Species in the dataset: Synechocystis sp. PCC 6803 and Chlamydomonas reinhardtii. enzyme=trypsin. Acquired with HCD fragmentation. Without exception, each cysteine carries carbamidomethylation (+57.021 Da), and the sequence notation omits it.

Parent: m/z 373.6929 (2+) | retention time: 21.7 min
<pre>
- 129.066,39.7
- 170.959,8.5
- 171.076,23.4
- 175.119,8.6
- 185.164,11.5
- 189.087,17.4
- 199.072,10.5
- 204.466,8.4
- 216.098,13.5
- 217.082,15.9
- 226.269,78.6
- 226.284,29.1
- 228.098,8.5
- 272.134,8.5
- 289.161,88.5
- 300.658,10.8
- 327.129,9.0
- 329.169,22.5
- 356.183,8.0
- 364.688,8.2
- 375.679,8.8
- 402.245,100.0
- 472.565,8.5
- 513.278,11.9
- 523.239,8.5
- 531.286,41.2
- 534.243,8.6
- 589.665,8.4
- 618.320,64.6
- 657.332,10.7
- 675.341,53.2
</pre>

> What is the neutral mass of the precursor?
745.371 Da, found by subtracting 1.00728 from the m/z and multiplying the difference by 2.

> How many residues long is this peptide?
Residues: 8.

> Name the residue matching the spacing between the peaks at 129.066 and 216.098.
The spacing of 87.032 matches serine (S), whose residue mass is 87.032.

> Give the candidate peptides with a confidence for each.
AGSELGGR
Estimated confidence: 0.99

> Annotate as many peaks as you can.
{"129.07": "b2", "175.12": "y1", "189.09": "internal SE-CO", "199.07": "internal SE-H2O", "216.10": "b3", "217.08": "internal SE", "272.13": "y3-NH3", "289.16": "y3", "300.66": "y6-H2O^2", "327.13": "b4-H2O", "329.17": "y7-H2O^2", "364.69": "prec-H2O^2", "402.25": "y4", "513.28": "y5-H2O", "531.29": "y5", "618.32": "y6", "657.33": "y7-H2O", "675.34": "y7"}

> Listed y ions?
y1, y3, y4, y5, y6 and y7.